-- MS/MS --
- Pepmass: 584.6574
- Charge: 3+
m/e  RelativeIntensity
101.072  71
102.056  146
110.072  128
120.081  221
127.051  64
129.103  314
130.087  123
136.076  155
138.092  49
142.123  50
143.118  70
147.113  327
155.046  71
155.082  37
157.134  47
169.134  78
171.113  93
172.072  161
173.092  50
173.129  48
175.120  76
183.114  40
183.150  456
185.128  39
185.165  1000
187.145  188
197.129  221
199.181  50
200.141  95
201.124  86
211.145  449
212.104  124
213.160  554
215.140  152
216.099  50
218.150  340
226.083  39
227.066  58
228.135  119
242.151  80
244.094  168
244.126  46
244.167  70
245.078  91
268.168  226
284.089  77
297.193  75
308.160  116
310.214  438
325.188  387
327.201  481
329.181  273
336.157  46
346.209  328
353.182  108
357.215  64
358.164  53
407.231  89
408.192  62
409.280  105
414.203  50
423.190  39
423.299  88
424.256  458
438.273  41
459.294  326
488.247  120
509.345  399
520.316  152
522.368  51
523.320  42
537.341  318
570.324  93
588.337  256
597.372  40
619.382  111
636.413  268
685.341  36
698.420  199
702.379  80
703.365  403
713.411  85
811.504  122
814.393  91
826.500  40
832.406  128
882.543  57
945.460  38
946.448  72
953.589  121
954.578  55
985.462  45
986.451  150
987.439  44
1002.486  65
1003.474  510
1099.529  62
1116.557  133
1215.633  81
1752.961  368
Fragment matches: y1 = 147.113, y2 = 218.150, y3 = 346.209, y4 = 459.294, y5 = 588.337, y6 = 703.365, y7 = 832.406, y8 = 946.448, y9 = 1003.474, y10 = 1116.557, y11 = 1215.633, b2 = 213.160, b3 = 327.201, b4 = 424.256, b5 = 537.341, b6 = 636.413, y1-H2O = 129.103, y1-NH3 = 130.087, y2-H2O = 200.141, y2-NH3 = 201.124, y3-NH3 = 329.181, y5-H2O = 570.324, y7-H2O = 814.393, y7-NH3++ = 408.192, y9-H2O = 985.462, y9-NH3 = 986.451, y10-NH3 = 1099.529, b4-NH3 = 407.231, b5-NH3 = 520.316, b6-NH3 = 619.382, a2 = 185.165, a5 = 509.345, int IG-CO = 143.118, int IG = 171.113, int GN = 172.072, int PI-CO = 183.150, int PI = 211.145, int NP = 212.104, int NE-CO = 216.099, int NE-H2O = 226.083, int EN[+0.9840]-H2O = 227.066, int LN = 228.135, int IQ = 242.151, int NE = 244.094, int EN[+0.9840] = 245.078, int PIV = 310.214, int LNP = 325.188, int N[+0.9840]EI = 358.164, int IGNE = 414.203, int PIVI = 423.299, int LNPI = 438.273, immonium Q = 101.072, immonium E = 102.056
Hits:
- VLNPIVIGNEN[+0.9840]EIQAK	99%
Calculated monoisotopic mass: 1750.9465 Da
Cleavages seen: 14 of 15
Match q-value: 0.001
Taxon: Bacillus subtilis
Neutral mass: 1750.950 Da
Residues whose order the peaks leave open: V1-L2

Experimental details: Sample source (organism): Bacillus subtilis subsp. subtilis str. 168. The sample: strain: 168. The protease used was trypsin. The mass spectrometer was Q Exactive.